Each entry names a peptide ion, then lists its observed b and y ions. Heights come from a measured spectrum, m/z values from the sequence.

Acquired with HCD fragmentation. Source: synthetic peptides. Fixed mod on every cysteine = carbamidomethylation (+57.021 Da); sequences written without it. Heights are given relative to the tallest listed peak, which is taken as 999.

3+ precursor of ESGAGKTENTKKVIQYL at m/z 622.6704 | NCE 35
132.102	649	y_1
217.082	180	b_2
274.103	120	b_3
295.165	999	y_2
345.140	60	b_4
402.162	20	b_5
423.224	60	y_3
530.257	90	b_6
536.308	80	y_4
616.318	90	b_12 2+
631.305	120	b_7
665.852	140	b_13 2+
668.877	50	y_11 2+
722.394	200	b_14 2+
761.435	90	y_13 2+
763.471	50	y_6
786.423	130	b_15 2+
825.465	100	y_15 2+
867.955	60	b_16 2+
868.981	60	y_16 2+
891.566	40	y_7
1103.533	50	b_11

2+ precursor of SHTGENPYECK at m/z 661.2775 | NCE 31
147.113	80	y_1
225.098	999	b_2
307.143	300	y_2
326.146	210	b_3
436.186	100	y_3
508.209	20	b_9 2+
512.210	40	b_5
599.249	50	y_4
617.761	140	y_10 2+
626.253	150	b_6
696.302	280	y_5
810.345	120	y_6
886.369	20	b_8
939.388	20	y_7
996.409	400	y_8
1015.412	100	b_9
1097.457	629	y_9

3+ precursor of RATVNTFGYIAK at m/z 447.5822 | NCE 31
147.113	250	y_1
218.150	450	y_2
271.656	20	b_5 2+
322.180	60	b_6 2+
329.193	470	b_3
331.234	210	y_3
349.697	20	y_6 2+
428.262	599	b_4
494.297	160	y_4
542.305	749	b_5
551.319	999	y_5
643.352	400	b_6
698.387	360	y_6
799.435	140	y_7
847.442	20	b_8
1010.505	20	b_9

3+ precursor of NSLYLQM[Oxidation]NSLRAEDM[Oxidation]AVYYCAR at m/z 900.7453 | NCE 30
175.119	50	y_1
202.082	460	b_2
315.166	999	b_3
406.187	50	y_3
478.230	320	b_4
569.250	170	y_4
591.314	100	b_5
732.313	529	y_5
760.835	170	y_12 2+
817.377	60	y_13 2+
831.382	210	y_6
860.893	110	y_14 2+
902.419	100	y_7
917.914	270	y_15 2+
991.432	639	y_16 2+
1049.454	190	y_8
1055.461	789	y_17 2+
1112.003	749	y_18 2+
1164.481	110	y_9
1193.535	699	y_19 2+
1250.077	110	y_20 2+

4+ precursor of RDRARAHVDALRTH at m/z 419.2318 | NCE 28
156.077	143	y_1
288.495	143	b_7 3+
299.177	285	y_5 2+
321.518	143	b_8 3+
359.860	999	b_9 3+
432.239	285	b_7 2+
468.264	285	y_12 3+
506.950	143	b_13 3+
539.287	428	b_9 2+
597.347	285	y_5
712.374	285	y_6

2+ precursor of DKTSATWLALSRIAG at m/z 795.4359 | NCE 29
244.129	629	b_2
260.160	40	y_3
345.177	440	b_3
416.262	100	y_4
432.209	100	b_4
503.246	130	b_5
503.294	270	y_5
604.294	140	b_6
616.378	420	y_6
665.859	480	b_12 2+
687.415	999	y_7
722.401	480	b_13 2+
737.922	280	y_14 2+
757.920	290	b_14 2+
790.373	150	b_7
800.499	849	y_8
903.457	190	b_8
974.494	160	b_9
986.578	949	y_9
1087.626	999	y_10
1158.663	420	y_11
1245.695	809	y_12
1346.743	869	y_13

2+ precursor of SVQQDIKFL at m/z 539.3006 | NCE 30
132.102	611	y_1
187.108	999	b_2
279.170	791	y_2
315.166	500	b_3
407.265	971	y_3
446.250	333	y_7 2+
520.349	278	y_4
558.252	291	b_5
635.376	486	y_5
671.336	222	b_6
763.435	402	y_6
891.493	652	y_7
946.499	222	b_8

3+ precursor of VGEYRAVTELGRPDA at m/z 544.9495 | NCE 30
157.097	80	b_2
286.140	20	b_3
302.135	50	y_3
314.674	30	y_6 2+
338.674	20	b_6 2+
388.208	10	b_7 2+
429.719	30	y_8 2+
438.732	20	b_8 2+
458.236	20	y_4
503.254	20	b_9 2+
515.257	300	y_5
592.823	30	y_11 2+
605.304	10	b_5
628.341	230	y_6
666.357	20	b_12 2+
674.354	210	y_12 2+
676.341	90	b_6
738.876	240	y_13 2+
757.384	100	y_7
767.386	999	y_14 2+
772.397	10	b_14 2+
775.410	90	b_7
858.432	120	y_8
876.457	30	b_8
1005.500	70	b_9

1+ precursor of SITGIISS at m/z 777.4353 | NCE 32
193.082	67	y_2
201.123	583	b_2
302.171	183	b_3
306.166	100	y_3
359.193	999	b_4
472.277	649	b_5
577.319	33	y_6
585.361	67	b_6

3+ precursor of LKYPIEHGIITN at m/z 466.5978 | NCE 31
133.061	999	y_1
234.108	200	y_2
242.186	330	b_2
405.250	260	b_3
441.248	30	b_7 2+
469.758	390	b_8 2+
502.302	10	b_4
517.298	20	y_5
526.300	430	b_9 2+
582.842	100	b_10 2+
633.366	30	b_11 2+
744.429	10	b_6
881.488	10	b_7
938.509	60	b_8
1051.594	80	b_9

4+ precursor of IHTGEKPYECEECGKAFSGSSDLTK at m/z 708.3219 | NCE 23
251.150	500	b_2
352.198	71	b_3
794.389	71	y_8
827.030	143	y_22 3+
860.712	999	y_23 3+
861.709	571	b_23 3+
941.457	71	y_9

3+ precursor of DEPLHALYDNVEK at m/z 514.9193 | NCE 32
147.113	164	y_1
245.077	397	b_2
276.155	164	y_2
375.224	55	y_3
384.182	27	y_6 2+
489.267	192	y_4
544.772	999	y_9 2+
592.273	14	b_5
601.314	150	y_10 2+
604.294	233	y_5
649.841	643	y_11 2+
663.310	27	b_6
767.357	370	y_6
776.394	27	b_7
880.441	329	y_7
951.478	520	y_8
1088.537	164	y_9
1201.621	27	y_10